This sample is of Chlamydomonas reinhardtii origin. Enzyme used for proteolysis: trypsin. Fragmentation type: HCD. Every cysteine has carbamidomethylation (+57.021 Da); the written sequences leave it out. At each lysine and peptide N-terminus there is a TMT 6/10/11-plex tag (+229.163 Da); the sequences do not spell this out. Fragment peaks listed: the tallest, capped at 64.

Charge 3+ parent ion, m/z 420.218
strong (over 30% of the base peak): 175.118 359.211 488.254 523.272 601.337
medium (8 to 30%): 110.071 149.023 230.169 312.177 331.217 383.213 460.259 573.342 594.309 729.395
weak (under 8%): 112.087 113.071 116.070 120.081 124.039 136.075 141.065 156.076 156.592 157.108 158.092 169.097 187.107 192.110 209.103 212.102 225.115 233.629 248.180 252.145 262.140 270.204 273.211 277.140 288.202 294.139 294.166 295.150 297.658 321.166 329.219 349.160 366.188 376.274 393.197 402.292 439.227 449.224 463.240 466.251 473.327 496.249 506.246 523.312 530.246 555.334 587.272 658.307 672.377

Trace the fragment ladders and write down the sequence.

The precursor's neutral mass is 1257.632 Da, given m/z 420.218 and charge 3+.

y-ion series, C-terminus onward, starting at 19.018 (water plus a proton):
y1 175.118: +156.100 = R
y2 312.177: +137.059 = H
y3 383.213: +71.036 = A
y4 530.246: +147.033 = M(+15.99)
y5 587.272: +57.026 = G
y6 658.307: +71.035 = A
What remains between the final y ion and the whole peptide (MH+)? 600.33 = an open gap

We read the b series from the N-terminus, starting from a proton (1.007):
b1 359.211: +358.204 = E with the terminal +229.16
b2 488.254: +129.043 = E
b3 601.337: +113.083 = L/I
b4 672.377: +71.040 = A
b5 729.395: +57.018 = G

The spectrum is assigned to EELAGM[Oxidation]AHR, calculated mass 1257.634 Da. These steps cannot tell L from I.

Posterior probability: 0.99
What each peak is:
- immonium H, 110.071
- immonium R-NH3, 112.087
- y2++, 156.592
- y1-H2O, 157.108
- y1-NH3, 158.092
- y1, 175.118
- y3++, 192.110
- int(AH), 209.103
- intact tag, 230.169
- y5-CH4SO++, 262.140
- y5++, 294.139
- y2-H2O, 294.166
- y2-NH3, 295.150
- y2, 312.177
- a1, 331.217
- b1, 359.211
- y3-NH3, 366.188
- y3, 383.213
- a2, 460.259
- y4-CH4SO, 466.251
- b2, 488.254
- y5-CH4SO, 523.272
- y4, 530.246
- a3, 573.342
- y5, 587.272
- y6-CH4SO, 594.309
- b3, 601.337
- y6, 658.307
- b4, 672.377
- b5, 729.395